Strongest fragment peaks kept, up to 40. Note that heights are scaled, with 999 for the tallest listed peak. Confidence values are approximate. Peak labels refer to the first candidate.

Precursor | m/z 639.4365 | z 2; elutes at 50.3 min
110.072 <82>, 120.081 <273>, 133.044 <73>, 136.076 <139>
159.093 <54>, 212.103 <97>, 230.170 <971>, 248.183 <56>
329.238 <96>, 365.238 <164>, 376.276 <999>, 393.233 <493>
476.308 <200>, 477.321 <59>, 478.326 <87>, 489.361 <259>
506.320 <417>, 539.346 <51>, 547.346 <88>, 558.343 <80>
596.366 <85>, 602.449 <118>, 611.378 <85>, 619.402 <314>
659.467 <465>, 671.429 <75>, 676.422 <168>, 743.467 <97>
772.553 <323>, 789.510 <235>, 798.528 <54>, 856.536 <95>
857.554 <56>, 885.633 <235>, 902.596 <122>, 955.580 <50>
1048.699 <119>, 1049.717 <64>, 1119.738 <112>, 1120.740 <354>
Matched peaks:
y(1): 376.276
intact tag: 230.170
b(1): 393.233
y(4): 659.467
b(2): 506.320
y(5): 772.553
b(3): 619.402
y(2): 489.361
y(6): 885.633
b(5): 789.510
b(4): 676.422
a(1): 365.238
imm. Y: 136.076
b(6): 902.596
y(3): 602.449
a(2): 478.326
Peptide candidates:
  [+229.1629]-YLLGLIK[+229.1629], 99%
Elemental formula: C57[13C]8H110N10[15N]2O13
Theoretical neutral mass: 1276.8524 Da
Mass error: +4.7 ppm
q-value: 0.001
Protein match: F-box protein 10 (Fbxo10, A0ABK0LMG6)
Neutral mass: 1276.858 Da
Order not shown by the fragments: none

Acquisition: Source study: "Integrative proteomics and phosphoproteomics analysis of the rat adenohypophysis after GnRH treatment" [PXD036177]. Material from Rattus norvegicus was analysed. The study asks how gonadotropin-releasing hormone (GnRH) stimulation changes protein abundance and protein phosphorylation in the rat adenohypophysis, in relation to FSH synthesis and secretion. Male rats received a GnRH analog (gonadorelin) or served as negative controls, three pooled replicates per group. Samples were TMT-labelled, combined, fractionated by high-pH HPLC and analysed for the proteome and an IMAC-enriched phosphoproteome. Sample conditions: material: adenohypophysis; multiplexed conditions: negative control and GnRH (gonadorelin) treated. The proteins underwent trypsin digestion. The spectra come from Q Exactive HF, and fragmentation was by HCD.